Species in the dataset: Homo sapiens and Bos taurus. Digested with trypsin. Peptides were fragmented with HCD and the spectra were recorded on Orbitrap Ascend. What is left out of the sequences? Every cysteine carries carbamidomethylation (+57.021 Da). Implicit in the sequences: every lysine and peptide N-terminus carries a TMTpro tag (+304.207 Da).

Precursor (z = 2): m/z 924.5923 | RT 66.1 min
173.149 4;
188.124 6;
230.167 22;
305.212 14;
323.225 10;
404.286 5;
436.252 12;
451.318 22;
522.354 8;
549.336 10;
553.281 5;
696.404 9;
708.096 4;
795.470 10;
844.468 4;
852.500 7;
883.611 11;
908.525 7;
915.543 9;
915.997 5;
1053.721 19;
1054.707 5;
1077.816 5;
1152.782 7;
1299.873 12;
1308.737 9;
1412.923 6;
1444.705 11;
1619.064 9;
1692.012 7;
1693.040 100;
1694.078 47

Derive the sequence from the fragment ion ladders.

The neutral mass of the precursor (m/z 924.5923, 2+) is 1847.170 Da.

Beginning at water plus a proton (19.018), read the y ions from the C-terminus:
y1 451.318: +432.300 = K(+304.21)
y2 883.611: +432.293 = K(+304.21)
y4 1053.721: +170.110 = a gap that may be A + V, or G + L/I (this step gives no order)
y5 1152.782: +99.061 = V
Step from the final y ion to the whole peptide (MH+): 695.40 = an open gap

The b series goes from the N-terminus, and its starting value is a proton (1.007):
b1 436.252: +435.245 = M with the terminal +304.21
b2 549.336: +113.084 = L/I
b3 696.404: +147.068 = F
b4 795.470: +99.066 = V
b5 852.500: +57.030 = G
Delta mass, final b ion to full peptide (MH+ minus water): 977.67 = an open gap

Between the cleavages of b 852.500 and y 883.611, by the precursor mass: 113.07 = L/I

The peptide that matches is MIFVGIKK, with a calculated mass of 1847.189 Da. The masses do not tell L from I, so that choice is not read from the ladders.

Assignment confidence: 0.99
Assigned peaks: 305.212 = tag ion | 436.252 = b1 | 451.318 = y1 | 549.336 = b2 | 696.404 = b3 | 795.470 = b4 | 852.500 = b5 | 883.611 = y2 | 1053.721 = y4 | 1152.782 = y5